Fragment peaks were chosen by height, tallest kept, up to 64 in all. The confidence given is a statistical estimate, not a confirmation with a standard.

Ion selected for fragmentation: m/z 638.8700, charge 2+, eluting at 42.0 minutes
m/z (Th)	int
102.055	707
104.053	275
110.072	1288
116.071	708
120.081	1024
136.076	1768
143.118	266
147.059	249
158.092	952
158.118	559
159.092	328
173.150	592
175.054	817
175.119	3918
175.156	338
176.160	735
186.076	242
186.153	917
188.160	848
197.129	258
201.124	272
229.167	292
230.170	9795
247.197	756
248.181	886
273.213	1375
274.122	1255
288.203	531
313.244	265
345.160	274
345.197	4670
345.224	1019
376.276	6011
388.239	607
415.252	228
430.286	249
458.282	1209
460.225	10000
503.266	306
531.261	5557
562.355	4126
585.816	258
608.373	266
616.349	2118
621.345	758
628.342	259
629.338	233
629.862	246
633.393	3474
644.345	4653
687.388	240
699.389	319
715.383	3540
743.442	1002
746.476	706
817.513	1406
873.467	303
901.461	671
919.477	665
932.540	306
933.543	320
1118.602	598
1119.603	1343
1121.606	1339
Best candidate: [TMT6plex]-DDAIAWK[TMT6plex] (secure, 99%)
Modifications: a TMT 6/10/11-plex tag on the N-terminus and a TMT 6/10/11-plex tag on K7; Formula: C53[13C]8H95N11[15N]2O16; Intensity explained: 64%; Cleavages seen: 6 of 6; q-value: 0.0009; From protein: Pleckstrin homology domain-containing family B member 1 (Plekhb1, Q9QYE9); Order not fixed by the main ion series: none
Peak annotations: [(159.09, "imm. W"), (230.17, "whole tag"), (345.20, "b1"), (376.28, "y1"), (460.23, "b2"), (503.27, "a3"), (531.26, "b3"), (562.36, "y2"), (616.35, "a4"), (629.86, "precursor-H2O++"), (633.39, "y3"), (644.35, "b4"), (687.39, "a5"), (715.38, "b5"), (746.48, "y4"), (817.51, "y5"), (873.47, "a6"), (901.46, "b6"), (932.54, "y6"), (933.54, "y6 isotope")]

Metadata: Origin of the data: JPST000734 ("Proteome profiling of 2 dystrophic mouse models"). organism=Mus musculus. Experimental condition: strain: C57BL/6 background; material: tibialis anterior muscle; health: mixed: healthy and Duchenne muscular dystrophy models; time: 80 weeks of age; multiplexed genotypes: wild type, mdx, mdx52 (3 mice each); fraction: IEF fraction 22. Digestion of the proteins employed trypsin. Instrument: Q Exactive; fragmentation: HCD.